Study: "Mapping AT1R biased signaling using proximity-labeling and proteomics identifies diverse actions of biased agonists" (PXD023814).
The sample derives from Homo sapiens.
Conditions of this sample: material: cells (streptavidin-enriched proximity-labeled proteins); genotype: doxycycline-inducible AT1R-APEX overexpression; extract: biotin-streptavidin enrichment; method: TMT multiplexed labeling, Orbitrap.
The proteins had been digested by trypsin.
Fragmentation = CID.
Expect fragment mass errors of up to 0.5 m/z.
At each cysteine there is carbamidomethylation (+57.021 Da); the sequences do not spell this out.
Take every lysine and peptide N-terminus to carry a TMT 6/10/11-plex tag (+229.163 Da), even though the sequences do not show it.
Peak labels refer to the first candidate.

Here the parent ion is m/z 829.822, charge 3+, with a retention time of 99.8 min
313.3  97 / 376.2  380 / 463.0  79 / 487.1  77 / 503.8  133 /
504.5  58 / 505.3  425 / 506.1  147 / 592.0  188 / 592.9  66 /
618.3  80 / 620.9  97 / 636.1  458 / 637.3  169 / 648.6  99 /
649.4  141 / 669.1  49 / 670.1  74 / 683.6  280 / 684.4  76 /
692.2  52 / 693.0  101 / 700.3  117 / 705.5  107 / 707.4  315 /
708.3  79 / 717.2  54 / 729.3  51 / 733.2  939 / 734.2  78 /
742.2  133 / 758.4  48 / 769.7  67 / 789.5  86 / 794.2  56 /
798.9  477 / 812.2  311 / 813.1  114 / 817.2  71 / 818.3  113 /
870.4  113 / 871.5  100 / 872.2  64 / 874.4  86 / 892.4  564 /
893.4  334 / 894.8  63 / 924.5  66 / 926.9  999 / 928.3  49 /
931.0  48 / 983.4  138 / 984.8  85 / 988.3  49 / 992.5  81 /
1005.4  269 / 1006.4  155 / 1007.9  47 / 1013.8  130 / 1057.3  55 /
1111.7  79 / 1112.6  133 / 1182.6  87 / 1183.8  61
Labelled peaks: y1 376.2; y2 505.3; y3 636.1; y4 707.4; y6 892.4; y7 1005.4; b4 700.3; b6 870.4; b8 1111.7; b9 1182.6; b9++ 592.0; b10++ 620.9; b12++ 692.2; b13++ 742.2; b14++ 798.9; b17++ 926.9; b18++ 992.5; y2-H2O 487.1; y3-H2O 618.3; y5-NH3 818.3; y6-H2O 874.4; b13-H2O++ 733.2; b14-H2O++ 789.5; y2 iso1 506.1; y3 iso1 637.3; y4 iso1 708.3; y6 iso1 893.4; y7 iso1 1006.4; b9 iso1 1183.8
Putative peptide: MLLLGLLQAGGSVLGQAMEK
How sure: very strong
PTMs: only the fixed ones
Chemical formula: C105[13C]8H197N25[15N]2O30S2
Explained intensity: 69%
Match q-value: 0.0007
Protein match: Lanosterol 14-alpha demethylase (CYP51A1, Q16850)
Protein's organism: Homo sapiens
Measured neutral mass: 2486.444 Da
Specificity: one end was not made by the enzyme
Residues the ladder does not order: M1-L4, G5-L6, L7-Q8, G11-S12, G15-Q16